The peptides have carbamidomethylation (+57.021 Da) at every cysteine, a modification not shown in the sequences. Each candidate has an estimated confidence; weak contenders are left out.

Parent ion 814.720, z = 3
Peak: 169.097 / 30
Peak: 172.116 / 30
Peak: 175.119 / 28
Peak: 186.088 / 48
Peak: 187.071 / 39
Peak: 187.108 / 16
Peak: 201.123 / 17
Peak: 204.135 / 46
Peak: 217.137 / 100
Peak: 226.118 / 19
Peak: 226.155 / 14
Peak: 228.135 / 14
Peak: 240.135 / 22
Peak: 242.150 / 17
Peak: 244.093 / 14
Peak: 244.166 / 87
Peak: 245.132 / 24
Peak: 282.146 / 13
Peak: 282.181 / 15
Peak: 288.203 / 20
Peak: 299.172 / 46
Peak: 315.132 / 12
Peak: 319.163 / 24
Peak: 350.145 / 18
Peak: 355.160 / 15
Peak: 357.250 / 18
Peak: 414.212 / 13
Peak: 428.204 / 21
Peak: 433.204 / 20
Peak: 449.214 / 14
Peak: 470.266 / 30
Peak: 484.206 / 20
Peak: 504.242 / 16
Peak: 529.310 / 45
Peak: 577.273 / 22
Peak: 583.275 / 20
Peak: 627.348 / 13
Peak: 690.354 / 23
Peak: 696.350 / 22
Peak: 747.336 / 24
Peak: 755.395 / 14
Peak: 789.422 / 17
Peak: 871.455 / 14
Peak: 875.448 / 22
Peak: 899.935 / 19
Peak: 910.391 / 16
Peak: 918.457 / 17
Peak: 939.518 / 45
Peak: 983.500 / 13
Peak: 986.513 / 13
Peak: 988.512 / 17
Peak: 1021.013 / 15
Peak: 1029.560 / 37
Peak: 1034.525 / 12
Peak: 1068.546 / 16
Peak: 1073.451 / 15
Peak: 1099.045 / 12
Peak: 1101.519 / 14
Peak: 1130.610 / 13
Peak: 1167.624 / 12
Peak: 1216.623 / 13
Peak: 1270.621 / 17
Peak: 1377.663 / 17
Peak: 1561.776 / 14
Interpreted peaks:
y2	204.135
b2	187.071
y3	319.163
y4	433.204
y15^2	899.935
b11	1270.621
y2-NH3	187.108
y8	910.391
y5	504.242
y9	1073.451
Ranked matches: {"GETDLQLERIDVYYNEANN(+0.98)GK": "99%"}
PTMs: deamidation on N19
Calculated mass: 2441.1347 Da
Source protein: Tubulin beta-2 chain (tbb-2, P52275)
Species: Caenorhabditis elegans

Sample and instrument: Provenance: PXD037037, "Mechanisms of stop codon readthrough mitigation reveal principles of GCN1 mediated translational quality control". Species listed for the study: Caenorhabditis elegans and Homo sapiens. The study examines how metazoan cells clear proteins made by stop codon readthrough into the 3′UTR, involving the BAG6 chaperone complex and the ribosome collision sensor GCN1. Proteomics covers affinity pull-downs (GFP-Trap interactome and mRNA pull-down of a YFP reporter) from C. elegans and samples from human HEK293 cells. Enzyme: trypsin. Mass spectrometer: Q Exactive HF. Fragmentation method: HCD.